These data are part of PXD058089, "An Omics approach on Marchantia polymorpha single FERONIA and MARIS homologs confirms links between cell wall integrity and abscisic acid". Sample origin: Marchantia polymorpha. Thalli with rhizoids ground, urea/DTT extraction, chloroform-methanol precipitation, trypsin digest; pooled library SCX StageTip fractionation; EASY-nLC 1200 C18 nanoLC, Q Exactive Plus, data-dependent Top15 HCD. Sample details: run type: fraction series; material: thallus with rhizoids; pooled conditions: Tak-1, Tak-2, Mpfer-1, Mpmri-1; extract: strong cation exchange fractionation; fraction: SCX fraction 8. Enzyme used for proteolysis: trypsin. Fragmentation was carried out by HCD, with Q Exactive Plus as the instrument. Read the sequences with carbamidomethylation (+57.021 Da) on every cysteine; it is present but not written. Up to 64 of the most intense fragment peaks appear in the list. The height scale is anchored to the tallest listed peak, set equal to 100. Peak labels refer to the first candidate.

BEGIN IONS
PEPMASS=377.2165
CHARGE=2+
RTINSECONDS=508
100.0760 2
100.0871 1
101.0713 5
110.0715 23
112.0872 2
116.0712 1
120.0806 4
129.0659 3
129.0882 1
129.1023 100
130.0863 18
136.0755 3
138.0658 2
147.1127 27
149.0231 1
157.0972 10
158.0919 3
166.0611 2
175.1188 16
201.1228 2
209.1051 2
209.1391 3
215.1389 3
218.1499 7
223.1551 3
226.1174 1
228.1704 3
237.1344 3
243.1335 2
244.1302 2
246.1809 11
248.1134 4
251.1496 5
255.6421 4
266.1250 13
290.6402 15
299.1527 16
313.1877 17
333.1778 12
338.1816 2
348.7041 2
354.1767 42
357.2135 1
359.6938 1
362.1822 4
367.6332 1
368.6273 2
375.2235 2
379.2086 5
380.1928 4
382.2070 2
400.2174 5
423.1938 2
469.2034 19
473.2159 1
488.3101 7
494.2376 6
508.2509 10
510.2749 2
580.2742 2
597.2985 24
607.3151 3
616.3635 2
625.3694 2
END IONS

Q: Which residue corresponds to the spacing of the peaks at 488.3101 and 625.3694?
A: Observed difference: 137.0593. Matching residue: histidine (H). Residue mass: 137.0589.

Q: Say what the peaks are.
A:
- 147.1127: y1 +K
- 246.1809: y2 +V
- 375.2235: y3 +E
- 488.3101: y4 +I
- 625.3694: y5 +H
- 313.1877: y5 2+
- 348.7041: y6 2+ +A
- 129.0659: b2 +GA
- 266.1250: b3 +H
- 379.2086: b4 +I
- 508.2509: b5 +E
- 607.3151: b6 +V
- 129.1023: y1-H2O
- 130.0863: y1-NH3
- 228.1704: y2-H2O
- 357.2135: y3-H2O
- 248.1134: b3-H2O
- 101.0713: a2
- 362.1822: int. HIE-H2O
- 380.1928: int. HIE
- 110.0715: immonium H

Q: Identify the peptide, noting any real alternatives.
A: GAHIEVK (99%)